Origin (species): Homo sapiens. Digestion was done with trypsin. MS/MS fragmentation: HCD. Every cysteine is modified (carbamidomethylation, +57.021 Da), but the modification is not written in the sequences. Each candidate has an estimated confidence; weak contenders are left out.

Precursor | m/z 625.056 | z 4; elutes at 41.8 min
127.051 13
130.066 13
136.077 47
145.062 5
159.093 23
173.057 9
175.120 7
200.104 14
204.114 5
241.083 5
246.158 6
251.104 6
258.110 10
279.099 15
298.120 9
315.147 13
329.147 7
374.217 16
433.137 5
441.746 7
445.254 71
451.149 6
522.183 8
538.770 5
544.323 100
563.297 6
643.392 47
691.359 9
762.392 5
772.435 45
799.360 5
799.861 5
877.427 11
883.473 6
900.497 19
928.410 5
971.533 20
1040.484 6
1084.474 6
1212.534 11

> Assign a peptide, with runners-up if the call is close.
GDYDAPTHQVQWQAQEVVAQAR
Confidence in the match: confident, 99%

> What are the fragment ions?
544.323 = y5, 445.254 = y4, 136.077 = Imm-Y, 643.392 = y6, 772.435 = y7, 159.093 = Imm-W, 971.533 = y9, 900.497 = y8, 374.217 = y3, 279.099 = internal DY, 200.104 = internal QA, 315.147 = internal QW, 1212.534 = b11, 258.110 = internal QE, 691.359 = internal PTHQVQ, 173.057 = b2, 522.183 = b5, 175.120 = y1, 441.746 = y8-H2O++, 329.147 = internal AQE, 563.297 = internal PTHQV, 883.473 = y8-NH3, 246.158 = y2, 1084.474 = b10, 251.104 = internal DY-CO, 451.149 = b4, 799.861 = b14++ isotope, 145.062 = a2, 799.360 = b14++, 433.137 = b4-H2O